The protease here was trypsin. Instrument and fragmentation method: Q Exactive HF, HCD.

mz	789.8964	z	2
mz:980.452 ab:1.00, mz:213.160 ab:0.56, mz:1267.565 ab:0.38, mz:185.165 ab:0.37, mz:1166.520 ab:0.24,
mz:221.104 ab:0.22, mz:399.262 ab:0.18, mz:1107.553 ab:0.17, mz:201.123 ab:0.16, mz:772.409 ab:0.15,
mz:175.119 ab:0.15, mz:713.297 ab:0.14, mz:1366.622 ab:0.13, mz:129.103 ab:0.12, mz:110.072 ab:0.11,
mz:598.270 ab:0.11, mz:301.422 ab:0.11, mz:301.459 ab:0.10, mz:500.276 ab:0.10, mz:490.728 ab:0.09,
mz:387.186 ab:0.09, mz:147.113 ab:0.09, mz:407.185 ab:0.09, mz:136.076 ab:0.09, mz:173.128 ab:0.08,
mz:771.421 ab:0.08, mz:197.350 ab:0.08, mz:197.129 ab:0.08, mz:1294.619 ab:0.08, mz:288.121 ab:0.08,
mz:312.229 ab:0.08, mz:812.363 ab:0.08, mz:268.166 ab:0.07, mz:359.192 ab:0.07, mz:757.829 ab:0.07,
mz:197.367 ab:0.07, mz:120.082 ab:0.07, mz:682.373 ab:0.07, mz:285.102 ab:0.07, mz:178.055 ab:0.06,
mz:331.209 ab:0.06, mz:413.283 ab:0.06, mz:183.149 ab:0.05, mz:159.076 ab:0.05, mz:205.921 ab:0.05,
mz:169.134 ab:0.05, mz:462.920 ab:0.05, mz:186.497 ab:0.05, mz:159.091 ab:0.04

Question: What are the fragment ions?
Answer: y1 +K at 147.113, y5 at 598.270, y6 +D at 713.297, y7 +V at 812.363, y9 +PA at 980.452, y9(2+) at 490.728, y11 +GE at 1166.520, y12 +T at 1267.565, y13 +V at 1366.622, b2 +VL at 213.160, b3 +V at 312.229, b4 +T at 413.283, y1-H2O at 129.103, a2 at 185.165, internal TG at 159.076, internal VT-CO at 173.128, internal VT at 201.123, internal PAV at 268.166, internal TGE at 288.121, internal VTGE at 387.186, imm F at 120.082

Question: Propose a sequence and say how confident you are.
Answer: VLVTGEPAVDC[Carbamidomethyl]SGFK
Probability: 99%

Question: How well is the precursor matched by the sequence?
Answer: The theoretical value, m/z 789.8952, yields a relative error of +1.5 ppm.